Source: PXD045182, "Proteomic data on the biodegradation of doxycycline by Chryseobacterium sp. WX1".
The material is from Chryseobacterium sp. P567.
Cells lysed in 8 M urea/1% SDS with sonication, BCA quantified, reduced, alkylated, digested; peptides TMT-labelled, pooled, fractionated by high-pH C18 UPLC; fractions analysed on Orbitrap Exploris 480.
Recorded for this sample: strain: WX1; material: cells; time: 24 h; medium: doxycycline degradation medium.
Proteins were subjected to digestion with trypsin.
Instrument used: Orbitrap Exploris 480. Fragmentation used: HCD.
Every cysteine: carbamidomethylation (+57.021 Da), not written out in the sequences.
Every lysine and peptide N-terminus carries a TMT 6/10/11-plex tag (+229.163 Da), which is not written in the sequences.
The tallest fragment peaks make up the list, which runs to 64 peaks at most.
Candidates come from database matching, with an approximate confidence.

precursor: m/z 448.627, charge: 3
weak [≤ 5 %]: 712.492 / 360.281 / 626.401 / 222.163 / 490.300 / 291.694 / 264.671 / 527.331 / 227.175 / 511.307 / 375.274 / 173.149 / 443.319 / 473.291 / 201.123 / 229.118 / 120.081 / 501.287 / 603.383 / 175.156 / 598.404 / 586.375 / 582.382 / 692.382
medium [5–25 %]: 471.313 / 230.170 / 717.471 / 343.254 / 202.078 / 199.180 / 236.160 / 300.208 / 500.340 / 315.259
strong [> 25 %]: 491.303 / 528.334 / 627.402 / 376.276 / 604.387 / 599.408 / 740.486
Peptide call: LQGVLIDK
Confidence in the match: secure
Competing matches: nothing close
Modifications: only the fixed ones | Elemental formula: C56[13C]8H112N12[15N]2O16 | Calculated mass: 1342.8590 Da | Explained intensity: 91% | Neutral mass: 1342.859 Da
Matched peaks: internal-LI-CO = 199.180; internal-ID-CO = 201.123; internal-LI = 227.175; internal-ID = 229.118; tag ion = 230.170; a1 = 315.259; b1 = 343.254; y1 = 376.276; a2 = 443.319; b2 = 471.313; y2-H2O = 473.291; y2 = 491.303; a3 = 500.340; b3-NH3 = 511.307; b3 = 528.334; y3-H2O = 586.375; a4 = 599.408; y3 = 604.387; b4 = 627.402; a5 = 712.492; y4 = 717.471; b5 = 740.486